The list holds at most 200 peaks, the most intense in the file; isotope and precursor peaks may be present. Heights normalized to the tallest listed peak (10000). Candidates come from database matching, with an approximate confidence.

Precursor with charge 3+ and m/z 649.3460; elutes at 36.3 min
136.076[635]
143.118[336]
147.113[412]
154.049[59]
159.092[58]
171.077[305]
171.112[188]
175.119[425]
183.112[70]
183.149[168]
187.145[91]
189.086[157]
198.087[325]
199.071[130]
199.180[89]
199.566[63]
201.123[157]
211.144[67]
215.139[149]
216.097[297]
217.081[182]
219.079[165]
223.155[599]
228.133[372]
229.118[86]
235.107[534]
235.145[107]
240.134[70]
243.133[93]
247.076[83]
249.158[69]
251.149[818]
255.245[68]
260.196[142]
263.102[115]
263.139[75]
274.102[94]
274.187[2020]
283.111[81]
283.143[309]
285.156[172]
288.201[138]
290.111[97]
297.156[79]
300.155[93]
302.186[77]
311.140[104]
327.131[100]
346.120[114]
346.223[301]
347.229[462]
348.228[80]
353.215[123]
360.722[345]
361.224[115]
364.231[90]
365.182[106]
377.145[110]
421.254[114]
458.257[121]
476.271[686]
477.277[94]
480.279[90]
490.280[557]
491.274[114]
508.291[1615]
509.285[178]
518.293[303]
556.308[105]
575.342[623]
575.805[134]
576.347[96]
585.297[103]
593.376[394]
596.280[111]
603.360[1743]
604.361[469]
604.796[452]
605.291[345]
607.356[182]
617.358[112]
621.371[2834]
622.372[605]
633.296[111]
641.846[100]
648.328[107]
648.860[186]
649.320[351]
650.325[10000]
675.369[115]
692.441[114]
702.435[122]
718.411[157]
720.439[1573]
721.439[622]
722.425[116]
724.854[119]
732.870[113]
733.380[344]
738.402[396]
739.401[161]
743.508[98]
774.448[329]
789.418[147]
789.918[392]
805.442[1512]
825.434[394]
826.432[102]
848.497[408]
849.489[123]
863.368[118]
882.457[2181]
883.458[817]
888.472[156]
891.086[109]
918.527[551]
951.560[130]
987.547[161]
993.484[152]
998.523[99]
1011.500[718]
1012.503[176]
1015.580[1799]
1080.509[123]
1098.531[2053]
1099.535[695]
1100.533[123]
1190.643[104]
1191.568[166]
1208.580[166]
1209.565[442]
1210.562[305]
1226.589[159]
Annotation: 147.113 [y_1 +K] | 260.196 [y_2 +L] | 347.229 [y_3 +S] | 476.271 [y_4 +E] | 575.342 [y_5 +V] | 738.402 [y_6 +Y] | 825.434 [y_7 +S] | 882.457 [y_8 +G] | 1011.500 [y_9 +E] | 1098.531 [y_10 +S] | 1226.589 [y_11 +Q] | 251.149 [b_2 +HI] | 364.231 [b_3 +L] | 421.254 [b_4 +G] | 508.291 [b_5 +S] | 621.371 [b_6 +I] | 720.439 [b_7 +V] | 360.722 [b_7 2+] | 848.497 [b_8 +Q] | 458.257 [y_4-H2O] | 993.484 [y_9-H2O] | 1080.509 [y_10-H2O] | 1208.580 [y_11-H2O] | 1209.565 [y_11-NH3] | 604.796 [y_11-H2O 2+] | 346.223 [b_3-H2O] | 490.280 [b_5-H2O] | 603.360 [b_6-H2O] | 302.186 [b_6-H2O 2+] | 702.435 [b_7-H2O] | 223.155 [a_2] | 593.376 [a_6] | 692.441 [a_7] | 143.118 [int. LG-CO] | 171.112 [int. LG] | 183.112 [int. SI-H2O] | 189.086 [int. SE-CO] | 198.087 [int. QS-H2O] | 199.071 [int. SE-H2O] | 201.123 [int. SI] | 216.097 [int. QS] | 217.081 [int. SE] | 228.133 [int. VQ] | 229.118 [int. VE] | 235.145 [int. YV-CO] | 263.139 [int. YV] | 274.102 [int. SEG] | 136.076 [imm Y] | 361.224 [b_7 2+ 13C] | 477.277 [y_4 13C] | 576.347 [y_5 13C] | 604.361 [b_6-H2O 13C] | 622.372 [b_6 13C] | 721.439 [b_7 13C] | 739.401 [y_6 13C] | 826.432 [y_7 13C] | 883.458 [y_8 13C] | 1012.503 [y_9 13C] | 1099.535 [y_10 13C] | 1100.533 [y_10 13C2] | 1210.562 [y_11-NH3 13C]
Ranked matches: {"HILGSIVQSEGSYVESLK": "very high"}
Modifications: none
Elemental formula: C86H140N22O29
Theoretical neutral mass: 1945.0157 Da
Precursor mass error: +0.3 ppm
From protein: Rho guanine nucleotide exchange factor 10-like protein (ARHGEF10L, Q9HCE6)
Observed mass: 1945.016 Da
Order taken from the database: H1-I2

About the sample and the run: The origin of the sample is Homo sapiens. Ions fragmented via HCD.